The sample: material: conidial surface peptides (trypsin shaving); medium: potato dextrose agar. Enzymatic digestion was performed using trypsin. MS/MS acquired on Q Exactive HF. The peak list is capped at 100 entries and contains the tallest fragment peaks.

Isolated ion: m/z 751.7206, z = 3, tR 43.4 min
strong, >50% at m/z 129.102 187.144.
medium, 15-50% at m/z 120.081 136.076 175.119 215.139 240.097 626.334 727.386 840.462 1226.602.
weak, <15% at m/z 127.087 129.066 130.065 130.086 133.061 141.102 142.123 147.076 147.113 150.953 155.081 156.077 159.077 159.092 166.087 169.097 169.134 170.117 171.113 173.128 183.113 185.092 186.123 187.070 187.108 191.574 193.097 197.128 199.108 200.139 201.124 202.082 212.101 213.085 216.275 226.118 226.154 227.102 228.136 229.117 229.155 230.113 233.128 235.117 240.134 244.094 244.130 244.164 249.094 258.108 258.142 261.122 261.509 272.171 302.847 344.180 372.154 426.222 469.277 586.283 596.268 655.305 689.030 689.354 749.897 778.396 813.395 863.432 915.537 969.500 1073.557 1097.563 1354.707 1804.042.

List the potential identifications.
TLEQENLAKEQEITSLNHR
ID confidence: very high, 99%

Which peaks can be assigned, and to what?
| m/z | ion |
|---|---|
| 187.144 | a2 |
| 215.139 | b2 |
| 727.386 | y6 |
| 175.119 | y1 |
| 840.462 | y7 |
| 1226.602 | y10 |
| 626.334 | y5 |
| 426.222 | y3 |
| 969.500 | y8 |
| 197.128 | b2-18 |
| 1097.563 | y9 |
| 1354.707 | y11 |
| 344.180 | b3 |

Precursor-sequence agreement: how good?
m/z calculated: 751.7205. Resulting error: +0.1 ppm.

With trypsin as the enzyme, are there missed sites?
The count is 1, after K9.

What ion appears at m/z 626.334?
The signal at m/z 626.334 is annotated y5: the last 5 residues (SLNHR), charge 1+.

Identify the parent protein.
Fungal specific transcription factor domain family protein (ABL_09482, A0A124BYW3, Aspergillus niger), residues 31 to 49; the same sequence is also encoded elsewhere (other genes: 4).